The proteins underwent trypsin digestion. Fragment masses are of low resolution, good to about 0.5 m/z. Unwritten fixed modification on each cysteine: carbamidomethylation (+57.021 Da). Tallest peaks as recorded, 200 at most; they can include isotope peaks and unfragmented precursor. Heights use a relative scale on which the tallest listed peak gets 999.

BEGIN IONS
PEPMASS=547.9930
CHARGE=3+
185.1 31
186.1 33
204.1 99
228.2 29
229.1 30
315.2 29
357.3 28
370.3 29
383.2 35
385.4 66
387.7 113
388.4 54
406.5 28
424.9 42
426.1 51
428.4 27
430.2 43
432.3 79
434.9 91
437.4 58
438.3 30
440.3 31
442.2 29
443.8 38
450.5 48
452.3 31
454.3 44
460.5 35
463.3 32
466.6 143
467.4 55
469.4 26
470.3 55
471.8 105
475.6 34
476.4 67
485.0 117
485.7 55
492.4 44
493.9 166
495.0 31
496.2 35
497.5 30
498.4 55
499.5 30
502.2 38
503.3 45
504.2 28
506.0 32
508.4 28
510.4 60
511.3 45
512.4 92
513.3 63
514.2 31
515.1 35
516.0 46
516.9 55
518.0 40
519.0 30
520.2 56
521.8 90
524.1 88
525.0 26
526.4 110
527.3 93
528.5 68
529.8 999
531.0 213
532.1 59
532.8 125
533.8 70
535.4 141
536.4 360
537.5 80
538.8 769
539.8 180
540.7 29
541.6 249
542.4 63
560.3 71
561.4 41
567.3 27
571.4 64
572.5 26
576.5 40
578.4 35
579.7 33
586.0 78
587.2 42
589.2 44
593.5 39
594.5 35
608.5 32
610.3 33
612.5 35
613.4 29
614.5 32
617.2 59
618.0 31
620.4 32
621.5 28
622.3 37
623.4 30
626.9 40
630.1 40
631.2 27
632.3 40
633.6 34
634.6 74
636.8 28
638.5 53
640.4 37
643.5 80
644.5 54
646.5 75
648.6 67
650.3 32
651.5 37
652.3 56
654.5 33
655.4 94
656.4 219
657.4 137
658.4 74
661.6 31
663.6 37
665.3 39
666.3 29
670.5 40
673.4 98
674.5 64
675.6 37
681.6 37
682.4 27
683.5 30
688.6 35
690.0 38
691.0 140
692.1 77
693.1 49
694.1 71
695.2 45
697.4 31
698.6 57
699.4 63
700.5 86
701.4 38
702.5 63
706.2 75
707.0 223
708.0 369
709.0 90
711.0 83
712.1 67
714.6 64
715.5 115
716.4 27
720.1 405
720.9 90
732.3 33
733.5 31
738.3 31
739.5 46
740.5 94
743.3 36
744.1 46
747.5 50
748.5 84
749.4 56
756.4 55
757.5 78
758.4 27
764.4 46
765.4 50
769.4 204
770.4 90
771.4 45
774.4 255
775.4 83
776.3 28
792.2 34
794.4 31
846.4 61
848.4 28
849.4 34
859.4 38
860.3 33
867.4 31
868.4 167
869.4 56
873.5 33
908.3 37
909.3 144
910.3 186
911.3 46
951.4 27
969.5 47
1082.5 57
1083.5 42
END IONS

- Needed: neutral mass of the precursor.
  Evaluating 3 × (m/z − 1.00728) gives 1640.957 Da.

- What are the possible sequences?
  RPISSDLVTIKVEGK
ID confidence: 90%

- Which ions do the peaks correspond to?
  y2 204.1, y7^2 387.7, y4 432.3, b8^2 434.9, b4 454.3, y9-H2O^2 or b9^2 485.0, y9^2 493.9, b10-H2O^2 532.8, y5 560.3, b12^2 or y6-H2O 655.4, b6 or y6-NH3 656.4, y6 673.4, b13-H2O^2 711.0, b13^2 720.1, b14^2 748.5, b7 769.4, b7 iso1 770.4, y7 774.4, y7 iso1 775.4, b8 868.4, b8 iso1 869.4, y8 873.5, b9 969.5